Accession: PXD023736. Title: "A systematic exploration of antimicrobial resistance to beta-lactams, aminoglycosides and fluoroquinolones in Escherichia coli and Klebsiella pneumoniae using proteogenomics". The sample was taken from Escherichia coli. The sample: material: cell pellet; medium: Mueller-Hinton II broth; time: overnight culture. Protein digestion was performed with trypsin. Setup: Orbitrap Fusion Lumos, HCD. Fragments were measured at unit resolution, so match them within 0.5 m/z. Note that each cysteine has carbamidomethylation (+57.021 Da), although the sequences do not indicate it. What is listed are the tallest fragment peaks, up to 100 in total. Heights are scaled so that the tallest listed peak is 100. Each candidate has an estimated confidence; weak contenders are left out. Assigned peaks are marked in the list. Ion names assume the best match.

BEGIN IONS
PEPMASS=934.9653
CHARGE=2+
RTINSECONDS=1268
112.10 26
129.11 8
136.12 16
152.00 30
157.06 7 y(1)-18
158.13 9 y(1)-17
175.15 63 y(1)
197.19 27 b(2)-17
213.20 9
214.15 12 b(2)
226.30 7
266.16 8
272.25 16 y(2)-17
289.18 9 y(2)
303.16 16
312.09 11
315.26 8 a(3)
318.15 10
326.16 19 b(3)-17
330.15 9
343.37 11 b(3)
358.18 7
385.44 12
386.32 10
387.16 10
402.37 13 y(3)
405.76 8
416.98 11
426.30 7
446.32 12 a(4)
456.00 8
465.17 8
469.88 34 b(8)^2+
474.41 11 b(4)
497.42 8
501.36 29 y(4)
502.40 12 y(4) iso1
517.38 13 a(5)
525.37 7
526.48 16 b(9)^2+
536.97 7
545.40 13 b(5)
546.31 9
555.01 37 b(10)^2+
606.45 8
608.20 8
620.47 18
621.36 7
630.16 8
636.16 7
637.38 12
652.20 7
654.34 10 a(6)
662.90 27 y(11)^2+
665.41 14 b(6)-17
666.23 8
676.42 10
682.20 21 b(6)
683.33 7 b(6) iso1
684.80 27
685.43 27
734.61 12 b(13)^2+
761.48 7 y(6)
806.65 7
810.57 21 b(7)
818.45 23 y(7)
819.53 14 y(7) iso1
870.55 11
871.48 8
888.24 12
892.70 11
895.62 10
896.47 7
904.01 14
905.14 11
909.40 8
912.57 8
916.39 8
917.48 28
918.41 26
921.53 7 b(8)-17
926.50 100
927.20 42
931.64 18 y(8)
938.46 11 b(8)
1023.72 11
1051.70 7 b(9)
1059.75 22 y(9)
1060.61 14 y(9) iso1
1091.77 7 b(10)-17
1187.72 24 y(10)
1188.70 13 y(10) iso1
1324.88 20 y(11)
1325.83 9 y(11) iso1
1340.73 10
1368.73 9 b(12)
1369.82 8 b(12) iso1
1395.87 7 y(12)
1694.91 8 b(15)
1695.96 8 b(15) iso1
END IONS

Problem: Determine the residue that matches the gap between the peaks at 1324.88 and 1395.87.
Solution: Observed 70.99, residue mass 71.04, matched to alanine (A).

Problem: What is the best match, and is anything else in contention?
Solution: GREMAHQQIGMEVLNR
Probability: 99%
Other contenders: none

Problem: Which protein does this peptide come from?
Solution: Translation initiation factor IF-3 (infC, P0A709), residues 132 to 147.

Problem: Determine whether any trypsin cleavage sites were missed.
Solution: The chain stayed uncut after R2, which makes 1.

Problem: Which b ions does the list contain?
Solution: b2, b3, b4, b5, b6, b7, b8, b9, b10, b12, b13 and b15.